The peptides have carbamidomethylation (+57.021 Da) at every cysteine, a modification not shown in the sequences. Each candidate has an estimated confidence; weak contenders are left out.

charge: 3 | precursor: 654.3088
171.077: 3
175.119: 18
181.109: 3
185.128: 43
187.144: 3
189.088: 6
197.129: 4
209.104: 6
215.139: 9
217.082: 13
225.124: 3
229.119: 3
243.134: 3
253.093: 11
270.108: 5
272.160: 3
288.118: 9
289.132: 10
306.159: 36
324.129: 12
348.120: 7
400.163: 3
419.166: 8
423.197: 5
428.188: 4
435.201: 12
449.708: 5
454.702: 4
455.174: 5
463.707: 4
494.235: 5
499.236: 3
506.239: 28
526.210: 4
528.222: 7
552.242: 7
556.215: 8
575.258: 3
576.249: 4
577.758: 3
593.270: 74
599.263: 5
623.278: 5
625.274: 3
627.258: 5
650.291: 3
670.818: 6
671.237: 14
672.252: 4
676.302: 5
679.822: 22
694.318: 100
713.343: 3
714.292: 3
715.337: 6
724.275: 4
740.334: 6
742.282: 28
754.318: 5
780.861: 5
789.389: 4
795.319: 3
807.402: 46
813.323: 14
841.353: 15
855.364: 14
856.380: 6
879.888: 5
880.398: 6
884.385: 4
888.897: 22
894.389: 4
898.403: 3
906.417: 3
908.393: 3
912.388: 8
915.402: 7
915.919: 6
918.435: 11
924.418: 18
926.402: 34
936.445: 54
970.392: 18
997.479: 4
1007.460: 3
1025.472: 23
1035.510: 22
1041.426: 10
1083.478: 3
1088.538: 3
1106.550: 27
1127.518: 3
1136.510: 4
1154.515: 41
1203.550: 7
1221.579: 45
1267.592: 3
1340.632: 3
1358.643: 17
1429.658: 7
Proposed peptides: {"IASEMAHDAVELTSAEMR": "secure, 99%"}
Modifications: none; Monoisotopic mass: 1959.9030 Da; Precursor error: +0.8 ppm; Bond coverage: 17 of 17; Protein match: A-kinase anchor protein 4 (AKAP4, A0A8U0MUB6); Protein positions: 261-278; Order taken from the database: none
Fragment assignments:
m/z 171.077: internal TS-H2O
m/z 175.119: y1
m/z 181.109: internal AH-CO
m/z 185.128: b2
m/z 187.144: internal LT-CO
m/z 189.088: internal TS
m/z 197.129: internal LT-H2O
m/z 209.104: internal AH
m/z 215.139: internal LT
m/z 217.082: internal SE
m/z 225.124: internal EL-H2O
m/z 229.119: internal VE
m/z 243.134: internal EL
m/z 253.093: internal HD
m/z 270.108: internal ASE-H2O
m/z 272.160: b3
m/z 288.118: internal ASE
m/z 289.132: y2-NH3
m/z 306.159: y2
m/z 324.129: internal AHD
m/z 348.120: internal SEM
m/z 423.197: internal HDAV
m/z 428.188: b8++
m/z 435.201: y3
m/z 454.702: b9-H2O++
m/z 463.707: b9++
m/z 506.239: y4
m/z 575.258: y5-H2O
m/z 576.249: y5-NH3
m/z 577.758: b11++
m/z 593.270: y5
m/z 670.818: y12-H2O++
m/z 676.302: y6-H2O
m/z 679.822: y12++
m/z 694.318: y6
m/z 715.337: y13++
m/z 740.334: b7
m/z 780.861: y14++
m/z 789.389: y7-H2O
m/z 807.402: y7
m/z 855.364: b8
m/z 879.888: y16-H2O++
m/z 880.398: y16-H2O++ 13C
m/z 888.897: y16++
m/z 898.403: a9
m/z 908.393: b9-H2O
m/z 915.402: y17-H2O++
m/z 918.435: y8-H2O
m/z 924.418: y17++
m/z 926.402: b9
m/z 936.445: y8
m/z 997.479: a10
m/z 1007.460: b10-H2O
m/z 1025.472: b10
m/z 1035.510: y9
m/z 1088.538: y10-H2O
m/z 1106.550: y10
m/z 1136.510: b11-H2O
m/z 1154.515: b11
m/z 1221.579: y11
m/z 1267.592: b12
m/z 1340.632: y12-H2O
m/z 1358.643: y12

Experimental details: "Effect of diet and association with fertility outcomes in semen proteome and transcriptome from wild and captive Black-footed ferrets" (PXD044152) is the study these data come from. Organism: Mustela nigripes. Digested with trypsin.